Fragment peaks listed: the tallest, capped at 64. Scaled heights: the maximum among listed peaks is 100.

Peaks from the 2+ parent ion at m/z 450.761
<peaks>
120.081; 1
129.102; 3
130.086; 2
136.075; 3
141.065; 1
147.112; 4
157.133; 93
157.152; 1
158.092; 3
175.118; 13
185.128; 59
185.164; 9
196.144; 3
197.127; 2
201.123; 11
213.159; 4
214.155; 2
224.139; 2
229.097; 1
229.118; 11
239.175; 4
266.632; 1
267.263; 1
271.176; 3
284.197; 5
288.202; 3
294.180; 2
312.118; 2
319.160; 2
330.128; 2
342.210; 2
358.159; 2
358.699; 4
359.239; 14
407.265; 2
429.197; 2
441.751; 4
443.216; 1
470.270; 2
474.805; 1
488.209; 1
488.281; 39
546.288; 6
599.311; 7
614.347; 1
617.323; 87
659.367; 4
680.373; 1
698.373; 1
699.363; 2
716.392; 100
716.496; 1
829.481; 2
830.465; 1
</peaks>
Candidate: ALVEEALR (confidence 99%)
Matched intensity: 90%; Backbone bonds with an ion: 7 of 7; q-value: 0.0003; Neutral mass: 899.507 Da
Matched peaks: a2 = 157.13 | y1-NH3 = 158.09 | y1 = 175.12 | b2 = 185.13 | int(LV-CO) = 185.16 | int(VE-CO) = 201.12 | int(LV) = 213.16 | int(VE) = 229.12 | y2-NH3 = 271.18 | b3 = 284.20 | y2 = 288.20 | int(EEA-H2O) = 312.12 | int(EEA) = 330.13 | y3-NH3 = 342.21 | int(VEE) = 358.16 | y6²⁺ = 358.70 | y3 = 359.24 | int(VEEA) = 429.20 | precursor-H2O²⁺ = 441.75 | int(EEAL) = 443.22 | y4-H2O = 470.27 | y4 = 488.28 | y5-H2O = 599.31 | y5 = 617.32 | y6-NH3 = 699.36 | y6 = 716.39 | y7 = 829.48

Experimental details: Sample source (organism): Marchantia polymorpha. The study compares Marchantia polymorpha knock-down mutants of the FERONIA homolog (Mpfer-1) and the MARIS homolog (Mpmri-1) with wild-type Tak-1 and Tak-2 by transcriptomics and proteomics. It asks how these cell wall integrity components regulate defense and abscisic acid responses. The sample: run type: fraction series; material: thallus with rhizoids; pooled conditions: Tak-1, Tak-2, Mpfer-1, Mpmri-1; extract: strong cation exchange fractionation; fraction: SCX fraction 5. Cleaved with trypsin. For these measurements the instrument was Q Exactive Plus and fragmentation was done by HCD.